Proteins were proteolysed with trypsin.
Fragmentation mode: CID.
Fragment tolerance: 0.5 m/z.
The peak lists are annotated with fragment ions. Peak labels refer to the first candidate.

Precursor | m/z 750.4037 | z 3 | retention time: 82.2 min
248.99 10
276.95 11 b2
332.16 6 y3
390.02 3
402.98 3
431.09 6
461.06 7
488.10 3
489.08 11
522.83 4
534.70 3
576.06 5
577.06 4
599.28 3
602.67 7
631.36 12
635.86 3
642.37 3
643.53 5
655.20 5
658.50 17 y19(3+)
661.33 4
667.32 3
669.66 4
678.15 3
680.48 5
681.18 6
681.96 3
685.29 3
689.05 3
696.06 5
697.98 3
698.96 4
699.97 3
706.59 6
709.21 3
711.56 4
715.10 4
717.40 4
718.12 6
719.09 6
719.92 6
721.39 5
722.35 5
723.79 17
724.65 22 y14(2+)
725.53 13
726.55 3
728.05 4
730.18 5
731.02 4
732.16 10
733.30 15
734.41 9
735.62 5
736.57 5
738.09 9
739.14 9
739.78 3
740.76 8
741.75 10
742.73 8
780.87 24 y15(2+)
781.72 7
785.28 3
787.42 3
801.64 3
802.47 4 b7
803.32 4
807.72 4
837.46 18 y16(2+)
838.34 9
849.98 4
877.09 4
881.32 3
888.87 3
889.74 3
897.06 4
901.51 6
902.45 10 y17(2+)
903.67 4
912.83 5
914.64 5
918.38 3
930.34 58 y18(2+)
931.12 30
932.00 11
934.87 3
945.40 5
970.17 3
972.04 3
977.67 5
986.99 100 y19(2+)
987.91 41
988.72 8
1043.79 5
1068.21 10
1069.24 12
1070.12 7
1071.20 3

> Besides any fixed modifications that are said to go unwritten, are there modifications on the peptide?
No.

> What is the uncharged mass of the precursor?
A neutral mass of 2248.189 Da follows from (m/z − 1.00728) × 3.

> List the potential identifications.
{"YLIGEILSVGSEVEEVEAGKK": "almost certain"}

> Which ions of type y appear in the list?
y3, y14, y15, y16, y17, y18 and y19.

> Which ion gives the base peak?
m/z 986.99 is y19(2+): the last 19 residues (IGEILSVGSEVEEVEAGKK), charge 2+.

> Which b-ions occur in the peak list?
b2 and b7.

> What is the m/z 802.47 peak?
The ion b7 gives the peak at m/z 802.47; it corresponds to the first 7 residues (YLIGEIL), charge 1+.